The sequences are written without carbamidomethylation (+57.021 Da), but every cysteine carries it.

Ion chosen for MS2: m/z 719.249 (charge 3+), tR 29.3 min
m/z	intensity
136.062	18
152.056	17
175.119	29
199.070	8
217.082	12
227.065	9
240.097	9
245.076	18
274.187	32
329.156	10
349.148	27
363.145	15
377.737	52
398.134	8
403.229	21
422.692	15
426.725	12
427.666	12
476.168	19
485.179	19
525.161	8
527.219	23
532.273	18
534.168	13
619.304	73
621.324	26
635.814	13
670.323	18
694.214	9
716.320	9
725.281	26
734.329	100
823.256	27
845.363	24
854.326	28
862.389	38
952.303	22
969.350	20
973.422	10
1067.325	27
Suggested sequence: RGDS[Phospho]ES[Phospho]EEDEQDSEEVR (99%)
Molecular formula: C75H120N24O46P2 | Explained intensity: 61% | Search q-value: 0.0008 | Species: Homo sapiens | Observed mass: 2154.725 Da
Peaks accounted for:
y1	175.119
int(SE-18)	199.070
int(SE)	217.082
int(ED-18)	227.065
int(ED)	245.076
y2	274.187
b3	329.156
y3	403.229
y7-18^2+	422.692
b5-98	527.219
y4	532.273
b9-98^2+	534.168
y5	619.304
b6-98	694.214
y6-18	716.320
y6	734.329
b7-98	823.256
y7-17	845.363
y7	862.389
b8-98	952.303
y8-18	973.422
b9-98	1067.325

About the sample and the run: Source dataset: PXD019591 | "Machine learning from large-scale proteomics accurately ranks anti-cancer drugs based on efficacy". Source organism: Homo sapiens. Digestion: trypsin. MS instrument: Q Exactive Plus.